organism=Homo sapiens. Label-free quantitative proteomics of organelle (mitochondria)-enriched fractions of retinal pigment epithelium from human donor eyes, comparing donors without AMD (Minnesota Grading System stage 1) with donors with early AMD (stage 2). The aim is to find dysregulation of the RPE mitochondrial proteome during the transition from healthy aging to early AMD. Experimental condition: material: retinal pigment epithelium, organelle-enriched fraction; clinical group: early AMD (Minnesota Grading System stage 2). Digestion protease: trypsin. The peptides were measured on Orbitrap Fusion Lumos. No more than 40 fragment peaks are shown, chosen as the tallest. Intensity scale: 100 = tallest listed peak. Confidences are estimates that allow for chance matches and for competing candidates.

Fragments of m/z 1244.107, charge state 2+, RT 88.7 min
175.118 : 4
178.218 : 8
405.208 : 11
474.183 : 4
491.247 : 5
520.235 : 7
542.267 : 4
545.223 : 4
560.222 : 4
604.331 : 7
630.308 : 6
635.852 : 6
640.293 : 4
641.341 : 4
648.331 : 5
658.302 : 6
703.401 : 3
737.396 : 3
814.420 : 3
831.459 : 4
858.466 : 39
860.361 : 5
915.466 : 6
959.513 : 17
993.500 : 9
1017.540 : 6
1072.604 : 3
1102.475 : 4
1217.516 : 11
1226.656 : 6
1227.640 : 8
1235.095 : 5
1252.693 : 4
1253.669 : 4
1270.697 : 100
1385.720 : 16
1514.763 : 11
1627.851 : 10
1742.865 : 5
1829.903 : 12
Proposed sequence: ALSDDGVSDLEDPTLTPLKDTER
Confidence: high, 99%
Formula: C104H171N27O43 | Theoretical neutral mass: 2486.2024 Da | Explained intensity: 81% | Protein match: Gasdermin-E (GSDME, O60443) | Location: 422-444 | Neutral mass: 2486.199 Da
Fragment annotation: 175.118 (y1), 405.208 (y3), 520.235 (y4), 648.331 (y5), 858.466 (y7), 959.513 (y8), 1072.604 (y9), 1270.697 (y11), 635.852 (y11++), 1385.720 (y12), 1514.763 (y13), 1627.851 (y14), 814.420 (y14++), 1742.865 (y15), 1829.903 (y16), 915.466 (y16++), 993.500 (y18++), 658.302 (b7), 860.361 (b9), 1102.475 (b11), 1217.516 (b12), 1252.693 (y11-H2O), 1253.669 (y11-NH3), 640.293 (b7-H2O), 630.308 (a7), 1235.095 (p-H2O++)